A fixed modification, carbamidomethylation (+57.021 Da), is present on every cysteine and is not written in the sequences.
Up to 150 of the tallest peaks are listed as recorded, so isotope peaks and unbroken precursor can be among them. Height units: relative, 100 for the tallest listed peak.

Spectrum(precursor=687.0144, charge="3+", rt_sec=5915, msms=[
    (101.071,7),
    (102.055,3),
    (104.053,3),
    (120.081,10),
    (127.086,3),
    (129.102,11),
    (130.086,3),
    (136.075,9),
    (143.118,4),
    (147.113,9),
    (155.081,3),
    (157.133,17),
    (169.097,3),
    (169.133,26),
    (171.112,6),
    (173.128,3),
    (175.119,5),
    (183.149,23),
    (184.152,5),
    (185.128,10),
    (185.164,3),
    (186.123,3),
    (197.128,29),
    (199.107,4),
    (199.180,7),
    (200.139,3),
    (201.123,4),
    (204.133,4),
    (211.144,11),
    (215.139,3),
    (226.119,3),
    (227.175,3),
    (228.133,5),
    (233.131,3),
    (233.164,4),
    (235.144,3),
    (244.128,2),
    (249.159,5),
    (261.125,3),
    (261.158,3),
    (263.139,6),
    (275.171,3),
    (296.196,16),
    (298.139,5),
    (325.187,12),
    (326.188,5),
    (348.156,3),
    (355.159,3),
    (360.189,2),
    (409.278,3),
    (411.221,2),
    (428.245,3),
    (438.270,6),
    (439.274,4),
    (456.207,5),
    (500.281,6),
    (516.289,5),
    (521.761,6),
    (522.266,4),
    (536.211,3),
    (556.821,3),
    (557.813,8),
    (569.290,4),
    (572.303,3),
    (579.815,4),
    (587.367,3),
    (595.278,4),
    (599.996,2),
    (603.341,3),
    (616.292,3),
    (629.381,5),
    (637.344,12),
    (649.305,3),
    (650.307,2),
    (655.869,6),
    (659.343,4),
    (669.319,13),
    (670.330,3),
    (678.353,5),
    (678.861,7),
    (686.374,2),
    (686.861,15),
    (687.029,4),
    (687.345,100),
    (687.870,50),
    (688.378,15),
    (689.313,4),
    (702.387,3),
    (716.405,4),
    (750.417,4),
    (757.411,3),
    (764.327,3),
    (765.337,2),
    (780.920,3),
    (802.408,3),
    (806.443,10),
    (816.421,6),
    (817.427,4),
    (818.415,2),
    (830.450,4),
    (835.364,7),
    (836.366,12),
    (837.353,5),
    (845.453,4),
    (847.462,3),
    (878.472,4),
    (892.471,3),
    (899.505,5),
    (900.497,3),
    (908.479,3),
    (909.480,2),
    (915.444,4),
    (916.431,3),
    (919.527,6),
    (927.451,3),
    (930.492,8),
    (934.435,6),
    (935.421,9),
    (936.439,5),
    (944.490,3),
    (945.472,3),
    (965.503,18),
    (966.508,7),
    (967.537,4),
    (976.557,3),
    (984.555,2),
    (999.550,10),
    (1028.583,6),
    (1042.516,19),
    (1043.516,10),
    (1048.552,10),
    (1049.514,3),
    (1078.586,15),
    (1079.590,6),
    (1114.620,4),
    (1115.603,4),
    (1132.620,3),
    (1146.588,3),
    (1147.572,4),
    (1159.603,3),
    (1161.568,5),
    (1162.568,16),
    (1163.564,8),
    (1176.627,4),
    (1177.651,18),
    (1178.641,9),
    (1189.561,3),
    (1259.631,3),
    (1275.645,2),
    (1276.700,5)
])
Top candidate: AIIDSSLGIM[Oxidation]PENN[Deamidated]GEIIR, 0.80 / something unlisted, 0.20
Marked peaks: 102.055: immonium E, 104.053: immonium M, 157.133: a2, 175.119: y1, 185.128: b2, 521.761: y9++, 522.266: y9++ M+1, 569.290: b6-H2O, 595.278: y10++, 702.387: y6, 757.411: b8, 816.421: y7, 817.427: y7 M+1, 927.451: y8-H2O, 945.472: y8, 1042.516: y9, 1043.516: y9 M+1, 1189.561: y10

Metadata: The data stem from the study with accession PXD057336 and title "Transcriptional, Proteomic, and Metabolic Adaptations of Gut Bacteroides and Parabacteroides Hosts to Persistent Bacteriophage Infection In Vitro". The proteins were cleaved with trypsin. Tandem mass spectra were obtained on Orbitrap Exploris 480 by means of HCD fragmentation.